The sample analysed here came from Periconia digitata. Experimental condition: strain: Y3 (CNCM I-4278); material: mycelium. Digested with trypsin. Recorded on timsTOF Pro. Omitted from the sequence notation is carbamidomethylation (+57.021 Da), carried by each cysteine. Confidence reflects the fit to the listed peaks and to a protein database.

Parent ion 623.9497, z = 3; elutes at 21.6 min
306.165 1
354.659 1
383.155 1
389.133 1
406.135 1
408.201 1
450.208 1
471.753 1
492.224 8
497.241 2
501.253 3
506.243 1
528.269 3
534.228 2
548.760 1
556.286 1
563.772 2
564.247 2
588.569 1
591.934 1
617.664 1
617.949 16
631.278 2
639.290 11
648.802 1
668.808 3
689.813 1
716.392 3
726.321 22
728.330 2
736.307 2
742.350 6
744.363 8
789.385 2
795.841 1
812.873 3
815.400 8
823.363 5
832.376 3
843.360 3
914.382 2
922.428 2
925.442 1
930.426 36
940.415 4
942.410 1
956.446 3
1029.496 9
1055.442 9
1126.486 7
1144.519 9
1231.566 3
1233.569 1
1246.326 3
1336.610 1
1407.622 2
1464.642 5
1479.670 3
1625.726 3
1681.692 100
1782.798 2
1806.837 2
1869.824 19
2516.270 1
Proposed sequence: STGCKPIADVDSFTEDK
Estimated probability: 0.99
Modified residues: only the fixed ones
Molecular formula: C78H124N20O31S
Calculated monoisotopic mass: 1868.8462 Da
Bond coverage: 13 of 16
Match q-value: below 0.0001
Source protein: T-complex protein 1 subunit delta (PDIGIT_LOCUS4559, A0A9W4U8Y1)
Protein positions: 334-350
Precursor neutral mass: 1868.827 Da
Stretches of unproven order: T2-G3, E15-K17
Fragment assignments:
306.165 1 ?
354.659 1 y6-H2O++
383.155 1 ?
389.133 1 ?
406.135 1 b4+
408.201 1 b8++
450.208 1 ?
471.753 1 ?
492.224 8 y4+
497.241 2 ?
501.253 3 ?
506.243 1 b10-H2O++
528.269 3 ?
534.228 2 b5+
548.760 1 ?
556.286 1 ?
563.772 2 ?
564.247 2 b11-NH3++
588.569 1 ?
591.934 1 ?
617.664 1 ?
617.949 16 parent-H2O+++
631.278 2 b6+
639.290 11 y5+
648.802 1 ?
668.808 3 y12++
689.813 1 b13++
716.392 3 ?
726.321 22 y6+
728.330 2 ?
736.307 2 ?
742.350 6 ?
744.363 8 b7+
789.385 2 ?
795.841 1 b15-H2O++
812.873 3 y14++
815.400 8 b8+
823.363 5 ?
832.376 3 y15-H2O++
843.360 3 ?
914.382 2 ?
922.428 2 ?
925.442 1 ?
930.426 36 b9+
940.415 4 y8+
942.410 1 ?
956.446 3 ?
1029.496 9 b10+
1055.442 9 y9+
1126.486 7 y10+
1144.519 9 b11+
1231.566 3 b12+
1233.569 1 ?
1246.326 3 ?
1336.610 1 y12+
1407.622 2 ?
1464.642 5 ?
1479.670 3 b14+
1625.726 3 ?
1681.692 100 ?
1782.798 2 y16+
1806.837 2 ?
1869.824 19 parent+
2516.270 1 ?